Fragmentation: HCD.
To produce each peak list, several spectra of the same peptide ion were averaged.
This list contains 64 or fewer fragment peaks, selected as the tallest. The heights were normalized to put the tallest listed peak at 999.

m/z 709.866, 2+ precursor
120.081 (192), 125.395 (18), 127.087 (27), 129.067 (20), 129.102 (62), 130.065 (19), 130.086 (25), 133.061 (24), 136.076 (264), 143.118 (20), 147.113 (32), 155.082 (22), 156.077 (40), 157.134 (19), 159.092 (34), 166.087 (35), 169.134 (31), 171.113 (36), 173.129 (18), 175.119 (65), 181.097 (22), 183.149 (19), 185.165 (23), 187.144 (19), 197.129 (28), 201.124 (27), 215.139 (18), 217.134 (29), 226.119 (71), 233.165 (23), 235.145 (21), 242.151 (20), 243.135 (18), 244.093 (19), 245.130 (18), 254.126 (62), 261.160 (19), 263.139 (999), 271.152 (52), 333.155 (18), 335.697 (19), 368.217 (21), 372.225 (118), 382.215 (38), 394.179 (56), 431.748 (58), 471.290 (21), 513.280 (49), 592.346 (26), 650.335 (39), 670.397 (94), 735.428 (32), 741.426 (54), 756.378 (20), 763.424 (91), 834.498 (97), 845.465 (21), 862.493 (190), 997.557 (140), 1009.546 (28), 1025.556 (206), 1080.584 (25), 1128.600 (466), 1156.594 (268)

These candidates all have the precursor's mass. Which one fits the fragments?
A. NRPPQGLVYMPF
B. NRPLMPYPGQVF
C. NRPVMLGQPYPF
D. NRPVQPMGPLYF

A.

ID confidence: 0.99
Assignments:
- y1, 166.09
- y2, 263.14
- y3, 394.18
- b2, 271.15
- b6, 650.34
- b7, 763.42
- b7^2, 382.22
- b8, 862.49
- b8^2, 431.75
- b9, 1025.56
- b9^2, 513.28
- b10, 1156.59
- y2-H2O, 245.13
- b2-NH3, 254.13
- b8-NH3, 845.47
- a7, 735.43
- a8, 834.50
- a9, 997.56
- a10, 1128.60
- internal GL-CO, 143.12
- internal GL, 171.11
- internal PQ, 226.12
- internal PPQGLV, 592.35
- F immonium, 120.08
- Y immonium, 136.08